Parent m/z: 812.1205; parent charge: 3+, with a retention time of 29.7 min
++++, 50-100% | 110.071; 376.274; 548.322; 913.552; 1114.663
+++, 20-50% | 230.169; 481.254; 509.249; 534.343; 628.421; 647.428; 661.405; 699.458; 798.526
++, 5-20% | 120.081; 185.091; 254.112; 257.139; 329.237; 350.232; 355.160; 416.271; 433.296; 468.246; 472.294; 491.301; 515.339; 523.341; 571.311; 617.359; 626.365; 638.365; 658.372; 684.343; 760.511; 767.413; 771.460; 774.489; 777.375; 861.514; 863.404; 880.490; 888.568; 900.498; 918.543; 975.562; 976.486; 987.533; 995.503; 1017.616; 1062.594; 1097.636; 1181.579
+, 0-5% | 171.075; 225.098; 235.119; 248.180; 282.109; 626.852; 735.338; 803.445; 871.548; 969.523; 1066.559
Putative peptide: [TMT6plex]-VSVLAVDPSSSTSGGSLLGDK[TMT6plex] (99%)
Modified residues: a TMT 6/10/11-plex tag on the N-terminus and a TMT 6/10/11-plex tag on K21 | Formula: C99[13C]8H182N24[15N]2O37 | Theoretical neutral mass: 2433.3368 Da | Precursor mass error: +1.2 ppm | Explained intensity: 43% | Backbone bonds with an ion: 17 of 20 | Order not shown by the fragments: P8-S9, S10-T12
Assigned peaks: 376.27 (y1+) | 491.30 (y2+) | 548.32 (y3+) | 661.41 (y4+) | 774.49 (y5+) | 861.51 (y6+) | 918.54 (y7+) | 975.56 (y8+) | 1062.59 (y9+) | 329.24 (b1+) | 416.27 (b2+) | 515.34 (b3+) | 628.42 (b4+) | 699.46 (b5+) | 798.53 (b6+) | 913.55 (b7+) | 1097.64 (b9+) | 230.17 (cleaved tag)
Further peaks fit a co-eluting peptide: [TMT6plex]-IEWLESHQDADIEDFK[TMT6plex] (3+), giving 472.29 (b2+) | 523.34 (y2+) | 638.37 (y3+) | 658.37 (b3+) | 767.41 (y4+) | 771.46 (b4+) | 880.49 (y5+) | 900.50 (b5+) | 987.53 (b6+) | 1066.56 (y7+) | 1181.58 (y8+)

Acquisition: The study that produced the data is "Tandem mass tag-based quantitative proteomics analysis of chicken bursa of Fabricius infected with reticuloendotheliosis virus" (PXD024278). Source organism: Gallus gallus. Experimental condition: strain: specific-pathogen-free chicken; material: bursa of Fabricius; fraction: 5. Digested with trypsin. The measurements used Q Exactive Plus as the mass spectrometer and HCD for fragmentation.